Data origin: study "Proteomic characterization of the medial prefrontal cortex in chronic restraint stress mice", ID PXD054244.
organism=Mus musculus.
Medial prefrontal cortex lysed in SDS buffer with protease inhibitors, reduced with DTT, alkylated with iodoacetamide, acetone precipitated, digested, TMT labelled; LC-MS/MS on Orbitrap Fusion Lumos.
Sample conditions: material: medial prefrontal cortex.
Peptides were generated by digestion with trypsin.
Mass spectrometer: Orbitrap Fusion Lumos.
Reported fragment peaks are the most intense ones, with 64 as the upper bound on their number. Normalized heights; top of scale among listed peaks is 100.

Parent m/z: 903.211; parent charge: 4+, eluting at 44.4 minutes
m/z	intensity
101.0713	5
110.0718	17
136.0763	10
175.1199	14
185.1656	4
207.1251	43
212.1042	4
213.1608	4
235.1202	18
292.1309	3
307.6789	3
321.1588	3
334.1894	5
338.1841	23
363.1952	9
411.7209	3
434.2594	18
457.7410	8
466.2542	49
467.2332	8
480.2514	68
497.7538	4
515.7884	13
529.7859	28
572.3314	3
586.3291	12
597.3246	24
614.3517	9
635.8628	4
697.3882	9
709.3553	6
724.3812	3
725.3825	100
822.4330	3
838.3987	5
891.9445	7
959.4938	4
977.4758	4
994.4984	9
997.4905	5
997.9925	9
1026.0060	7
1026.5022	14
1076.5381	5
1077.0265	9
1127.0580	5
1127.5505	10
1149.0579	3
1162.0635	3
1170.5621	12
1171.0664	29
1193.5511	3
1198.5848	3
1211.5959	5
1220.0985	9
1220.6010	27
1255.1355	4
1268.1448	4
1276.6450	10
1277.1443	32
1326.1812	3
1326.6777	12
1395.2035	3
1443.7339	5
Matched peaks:
immonium Q 101.0713
immonium H 110.0718
immonium Y 136.0763
y1 175.1199
VI-CO internal 185.1656
PH-CO internal 207.1251
PN internal 212.1042
VI internal 213.1608
PH internal 235.1202
YQ internal 292.1309
y2-NH3 321.1588
PHV internal 334.1894
y2 338.1841
b1 434.2594
b5^2 480.2514
y7^2 497.7538
b6^2 529.7859
b7^2 586.3291
b2 597.3246
b8^2 635.8628
a3 697.3882
y5 709.3553
b3 725.3825
b4 822.4330
y6 838.3987
y14^2 891.9445
b5 959.4938
y7-NH3 977.4758
y7 994.4984
y16^2 997.4905
y16^2 isotope 997.9925
y17^2 1026.0060
y17^2 isotope 1026.5022
y19^2 1127.0580
y19^2 isotope 1127.5505
y20^2 1170.5621
y20^2 isotope 1171.0664
y9-NH3 1193.5511
y21-NH3^2 1211.5959
y21^2 1220.0985
y22^2 1276.6450
y23^2 1326.1812
Suggested sequence: (+304.21)-EYQPHVIVSTTGPNPFNTLTDRELEEYR - 99%
Chemical formula: C154[13C]7H246N40[15N]2O52 | Theoretical neutral mass: 3608.8072 Da | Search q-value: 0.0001 | From protein: Alpha-adducin (Add1, Q9QYC0) | Protein positions: 549-576 | Species: Mus musculus | Residues whose order the peaks leave open: P13-N14, P15-D21, L24-E26